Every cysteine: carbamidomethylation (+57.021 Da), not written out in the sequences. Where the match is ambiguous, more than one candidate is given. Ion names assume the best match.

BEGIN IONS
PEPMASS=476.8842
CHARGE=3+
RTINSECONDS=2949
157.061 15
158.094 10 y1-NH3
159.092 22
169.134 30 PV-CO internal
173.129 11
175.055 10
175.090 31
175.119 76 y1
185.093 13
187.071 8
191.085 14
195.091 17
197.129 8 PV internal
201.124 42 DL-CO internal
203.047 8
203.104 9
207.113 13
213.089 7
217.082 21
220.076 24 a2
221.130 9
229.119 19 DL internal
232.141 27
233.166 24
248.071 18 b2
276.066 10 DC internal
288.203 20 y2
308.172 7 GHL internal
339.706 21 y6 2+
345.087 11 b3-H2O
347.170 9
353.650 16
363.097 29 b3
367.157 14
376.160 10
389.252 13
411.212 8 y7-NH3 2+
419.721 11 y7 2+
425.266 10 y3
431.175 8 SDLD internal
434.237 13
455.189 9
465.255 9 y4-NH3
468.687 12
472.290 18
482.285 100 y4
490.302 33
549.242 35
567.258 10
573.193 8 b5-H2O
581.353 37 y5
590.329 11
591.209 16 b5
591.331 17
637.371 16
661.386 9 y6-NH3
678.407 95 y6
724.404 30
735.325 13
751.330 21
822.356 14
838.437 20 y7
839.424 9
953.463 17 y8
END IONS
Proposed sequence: CSDLDCPVGHLR - 0.99
Elemental formula: C57H93N19O20S2
Calculated monoisotopic mass: 1427.6286 Da
Bond coverage: 10 of 11
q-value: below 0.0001
Probably co-isolated: ETSFTTIR, 2+, precursor 477.75. Ions: y3 389.252, y4 490.302, y5 637.371, y6 724.404

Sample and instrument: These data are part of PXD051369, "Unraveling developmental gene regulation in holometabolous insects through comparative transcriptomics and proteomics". The sample originates from Bombyx mori. Conditions of this sample: material: whole animal; time: pupa, day 3 post-pupation; stage: pupa. For digestion, trypsin was used. Fragment spectra were generated by HCD and measured on Orbitrap Exploris 480.